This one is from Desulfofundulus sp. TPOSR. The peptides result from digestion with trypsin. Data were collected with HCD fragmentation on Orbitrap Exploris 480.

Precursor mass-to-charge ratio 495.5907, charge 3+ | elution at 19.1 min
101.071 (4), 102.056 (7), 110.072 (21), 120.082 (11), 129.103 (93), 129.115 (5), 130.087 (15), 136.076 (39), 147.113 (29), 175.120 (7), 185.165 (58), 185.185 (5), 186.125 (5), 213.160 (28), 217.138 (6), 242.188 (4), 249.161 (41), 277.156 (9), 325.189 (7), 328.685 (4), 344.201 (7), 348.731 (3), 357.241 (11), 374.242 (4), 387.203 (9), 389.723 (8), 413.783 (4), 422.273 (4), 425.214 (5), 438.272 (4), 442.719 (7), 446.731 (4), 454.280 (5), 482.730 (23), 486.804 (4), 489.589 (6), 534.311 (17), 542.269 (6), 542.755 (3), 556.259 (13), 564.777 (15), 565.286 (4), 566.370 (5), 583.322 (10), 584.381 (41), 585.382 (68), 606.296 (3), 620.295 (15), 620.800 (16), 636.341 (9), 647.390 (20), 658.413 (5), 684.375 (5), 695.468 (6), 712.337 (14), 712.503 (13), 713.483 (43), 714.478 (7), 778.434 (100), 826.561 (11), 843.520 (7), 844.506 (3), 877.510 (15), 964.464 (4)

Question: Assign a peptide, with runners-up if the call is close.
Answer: RPSIEEHDFQVK
P(correct): 99%

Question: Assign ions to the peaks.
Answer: 101.071 is Q immonium, 102.056 is E immonium, 110.072 is H immonium, 120.082 is F immonium, 129.103 is y1-H2O+, 129.115 is a1+, 130.087 is y1-NH3+, 147.113 is y1+, 374.242 is y3+, 387.203 is y6++, 425.214 is b7++, 442.719 is y7-H2O++, 454.280 is b4+, 482.730 is b8++, 489.589 is precursor-H2O+++, 556.259 is b9++, 583.322 is b5+, 620.295 is b10++, 620.800 is b10++ iso1, 636.341 is y5+, 964.464 is b8+

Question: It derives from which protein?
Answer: Translation initiation factor IF-3 (infC, A0A1M6F777, Desulfofundulus thermosubterraneus), residues 105 to 116.

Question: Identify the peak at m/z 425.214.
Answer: m/z 425.214 = b7++; the first 7 residues (RPSIEEH), charge 2+.